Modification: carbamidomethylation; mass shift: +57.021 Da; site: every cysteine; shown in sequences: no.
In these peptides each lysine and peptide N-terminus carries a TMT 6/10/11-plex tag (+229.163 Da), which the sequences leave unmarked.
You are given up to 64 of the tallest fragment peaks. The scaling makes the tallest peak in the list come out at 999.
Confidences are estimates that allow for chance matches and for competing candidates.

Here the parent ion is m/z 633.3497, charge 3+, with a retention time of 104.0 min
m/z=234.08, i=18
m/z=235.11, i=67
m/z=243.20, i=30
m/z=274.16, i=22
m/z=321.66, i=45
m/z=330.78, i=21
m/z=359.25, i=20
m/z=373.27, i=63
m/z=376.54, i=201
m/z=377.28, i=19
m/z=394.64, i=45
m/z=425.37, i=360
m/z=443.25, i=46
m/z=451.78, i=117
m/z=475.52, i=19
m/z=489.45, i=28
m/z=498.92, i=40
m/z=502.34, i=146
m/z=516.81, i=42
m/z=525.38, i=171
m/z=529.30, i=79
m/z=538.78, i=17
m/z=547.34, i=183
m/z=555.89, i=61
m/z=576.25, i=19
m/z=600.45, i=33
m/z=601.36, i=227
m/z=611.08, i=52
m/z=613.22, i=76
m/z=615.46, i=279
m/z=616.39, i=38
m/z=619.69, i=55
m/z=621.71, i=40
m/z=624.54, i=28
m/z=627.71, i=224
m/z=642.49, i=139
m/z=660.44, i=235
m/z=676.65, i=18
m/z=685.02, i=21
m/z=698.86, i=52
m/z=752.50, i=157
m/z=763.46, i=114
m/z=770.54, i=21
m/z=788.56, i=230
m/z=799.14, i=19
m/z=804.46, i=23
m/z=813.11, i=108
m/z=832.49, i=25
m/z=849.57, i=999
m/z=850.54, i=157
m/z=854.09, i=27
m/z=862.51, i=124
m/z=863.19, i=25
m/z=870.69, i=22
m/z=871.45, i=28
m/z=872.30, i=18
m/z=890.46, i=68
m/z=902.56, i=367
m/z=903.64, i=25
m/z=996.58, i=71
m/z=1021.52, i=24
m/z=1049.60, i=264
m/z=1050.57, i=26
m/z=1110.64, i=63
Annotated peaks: {"849.57": "y7", "902.56": "b6", "425.37": "y7^2", "615.46": "y5", "1049.60": "b7", "660.44": "b4", "788.56": "b5", "627.71": "parent-H2O^3", "547.34": "b3", "525.38": "b7^2", "752.50": "y6", "850.54": "y7 M+1", "502.34": "y4", "642.49": "b9^2 or b4-H2O", "862.51": "b13^2", "763.46": "b11^2", "813.11": "b12^2", "529.30": "b3-H2O", "996.58": "y8", "373.27": "y3", "1110.64": "y9", "555.89": "y9^2", "698.86": "b10^2", "498.92": "y8^2", "616.39": "y5 M+1", "1050.57": "b7 M+1", "903.64": "b6 M+1", "832.49": "y7-NH3", "359.25": "b1"}
Putative IDs:
1) ETSLQNFPHIEVVR [0.99]
Modifications: only the fixed ones
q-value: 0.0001

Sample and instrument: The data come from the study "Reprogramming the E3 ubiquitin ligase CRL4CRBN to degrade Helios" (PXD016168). Sample source (organism): Homo sapiens. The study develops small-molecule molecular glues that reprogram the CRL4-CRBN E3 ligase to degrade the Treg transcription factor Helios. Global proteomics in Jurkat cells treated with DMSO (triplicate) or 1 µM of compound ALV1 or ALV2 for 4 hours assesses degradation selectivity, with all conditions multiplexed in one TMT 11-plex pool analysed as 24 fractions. Recorded for this sample: run type: fraction series; strain: Jurkat; material: cells; health: T-cell acute lymphoblastic leukemia cell line; time: 4 hours; tmt channels: vehicle (DMSO) x3, ALV1 1 µM, ALV2 1 µM; fraction: 10. Proteolysis was carried out with trypsin. Spectra were recorded on Orbitrap Fusion Lumos using CID fragmentation. The fragment scans are low resolution (about ±0.5 m/z).